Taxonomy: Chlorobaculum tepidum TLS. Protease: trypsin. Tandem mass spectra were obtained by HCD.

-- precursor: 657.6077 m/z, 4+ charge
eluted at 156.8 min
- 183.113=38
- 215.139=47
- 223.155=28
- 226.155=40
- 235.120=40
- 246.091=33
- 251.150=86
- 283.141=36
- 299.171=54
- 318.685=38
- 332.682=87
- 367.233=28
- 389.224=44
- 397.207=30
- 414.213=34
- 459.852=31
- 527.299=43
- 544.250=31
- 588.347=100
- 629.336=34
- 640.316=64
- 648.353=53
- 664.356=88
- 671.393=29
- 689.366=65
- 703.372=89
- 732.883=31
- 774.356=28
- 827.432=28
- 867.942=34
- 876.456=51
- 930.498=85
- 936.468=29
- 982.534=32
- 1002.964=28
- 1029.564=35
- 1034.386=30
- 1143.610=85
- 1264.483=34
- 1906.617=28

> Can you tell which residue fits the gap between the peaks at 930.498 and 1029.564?
The two peaks differ by 99.066; this matches valine (V), residue mass 99.068.

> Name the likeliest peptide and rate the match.
LHIYHLVSTVSPHNVNIDASIAAR
Probability: 99%

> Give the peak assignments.
* 588.347 = y6
* 703.372 = y7
* 930.498 = y9
* 1029.564 = y10
* 1143.610 = y11
* 689.366 = y13 2+
* 732.883 = y14 2+
* 876.456 = y17 2+
* 982.534 = y19 2+
* 629.336 = y23 4+
* 251.150 = b2
* 527.299 = b4
* 664.356 = b5
* 332.682 = b5 2+
* 389.224 = b6 2+
* 867.942 = y17-NH3 2+
* 223.155 = a2
* 235.120 = internal PH
* 414.213 = internal HIY